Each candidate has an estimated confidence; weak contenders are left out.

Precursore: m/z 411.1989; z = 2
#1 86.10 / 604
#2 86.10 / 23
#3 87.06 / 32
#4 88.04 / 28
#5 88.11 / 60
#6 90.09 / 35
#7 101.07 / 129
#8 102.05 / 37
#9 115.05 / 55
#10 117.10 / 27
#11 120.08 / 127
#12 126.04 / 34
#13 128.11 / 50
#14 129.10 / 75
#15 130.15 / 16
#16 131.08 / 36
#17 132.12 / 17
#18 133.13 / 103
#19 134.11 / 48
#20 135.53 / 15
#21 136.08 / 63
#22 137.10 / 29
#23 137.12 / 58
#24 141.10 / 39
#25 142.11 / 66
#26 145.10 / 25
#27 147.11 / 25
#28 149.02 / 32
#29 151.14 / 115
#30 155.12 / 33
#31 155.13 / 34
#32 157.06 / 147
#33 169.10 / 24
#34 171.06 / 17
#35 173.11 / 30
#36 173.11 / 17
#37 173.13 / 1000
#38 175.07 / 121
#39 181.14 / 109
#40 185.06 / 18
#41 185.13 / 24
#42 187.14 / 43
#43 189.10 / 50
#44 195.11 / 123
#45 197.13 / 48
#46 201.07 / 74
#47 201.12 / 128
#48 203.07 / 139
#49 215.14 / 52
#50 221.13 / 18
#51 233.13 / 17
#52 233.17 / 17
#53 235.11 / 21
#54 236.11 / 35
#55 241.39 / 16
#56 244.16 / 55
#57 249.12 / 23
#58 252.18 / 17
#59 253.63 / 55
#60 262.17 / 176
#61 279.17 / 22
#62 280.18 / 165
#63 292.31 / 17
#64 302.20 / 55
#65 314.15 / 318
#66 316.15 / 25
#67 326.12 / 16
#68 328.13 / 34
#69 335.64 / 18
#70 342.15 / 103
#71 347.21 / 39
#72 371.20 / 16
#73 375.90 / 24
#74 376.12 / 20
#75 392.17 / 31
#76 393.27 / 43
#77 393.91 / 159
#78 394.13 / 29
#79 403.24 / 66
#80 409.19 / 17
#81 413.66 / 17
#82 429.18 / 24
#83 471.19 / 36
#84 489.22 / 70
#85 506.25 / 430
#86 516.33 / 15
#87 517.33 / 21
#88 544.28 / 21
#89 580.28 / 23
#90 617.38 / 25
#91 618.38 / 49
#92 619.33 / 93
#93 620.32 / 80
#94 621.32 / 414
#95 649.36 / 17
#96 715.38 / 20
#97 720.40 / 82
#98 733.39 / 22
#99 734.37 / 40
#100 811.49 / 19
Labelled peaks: nothing assigned
First choice: not identified
Observed mass: 820.383 Da

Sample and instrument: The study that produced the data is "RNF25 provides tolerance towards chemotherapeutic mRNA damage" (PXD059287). Organism: Homo sapiens. Cleavage enzyme: trypsin. Precursors were fragmented using HCD; instrument: Q Exactive Plus.